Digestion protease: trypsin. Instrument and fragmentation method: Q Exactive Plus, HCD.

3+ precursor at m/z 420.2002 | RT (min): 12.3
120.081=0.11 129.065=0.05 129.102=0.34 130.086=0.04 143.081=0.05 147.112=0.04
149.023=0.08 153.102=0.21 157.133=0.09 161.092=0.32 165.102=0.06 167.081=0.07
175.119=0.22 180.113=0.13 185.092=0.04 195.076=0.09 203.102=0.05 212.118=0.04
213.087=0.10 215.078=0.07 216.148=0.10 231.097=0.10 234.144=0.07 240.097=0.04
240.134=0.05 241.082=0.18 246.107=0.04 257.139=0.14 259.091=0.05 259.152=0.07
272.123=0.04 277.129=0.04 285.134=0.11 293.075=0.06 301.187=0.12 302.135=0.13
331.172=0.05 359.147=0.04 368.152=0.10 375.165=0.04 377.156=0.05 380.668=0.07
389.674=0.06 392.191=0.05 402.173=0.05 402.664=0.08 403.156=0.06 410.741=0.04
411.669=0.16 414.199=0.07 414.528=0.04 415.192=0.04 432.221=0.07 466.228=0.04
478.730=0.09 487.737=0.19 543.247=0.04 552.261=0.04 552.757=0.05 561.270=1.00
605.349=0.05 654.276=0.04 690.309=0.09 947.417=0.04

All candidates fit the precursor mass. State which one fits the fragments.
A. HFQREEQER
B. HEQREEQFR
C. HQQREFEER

Result: A, HFQREEQER. b and y ions matched in the spectrum: 7 for A, 2 for B and 2 for C.

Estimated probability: 90%
Fragment annotation:
120.081 → imm(F)
175.119 → y1
257.139 → a2
285.134 → b2
414.199 → b6^2+
414.528 → p-NH3^3+
415.192 → y3-NH3
432.221 → y3
478.730 → y7-H2O^2+
487.737 → y7^2+
543.247 → y4-H2O
552.261 → b4-NH3
552.757 → y8-NH3^2+
561.270 → y4
690.309 → y5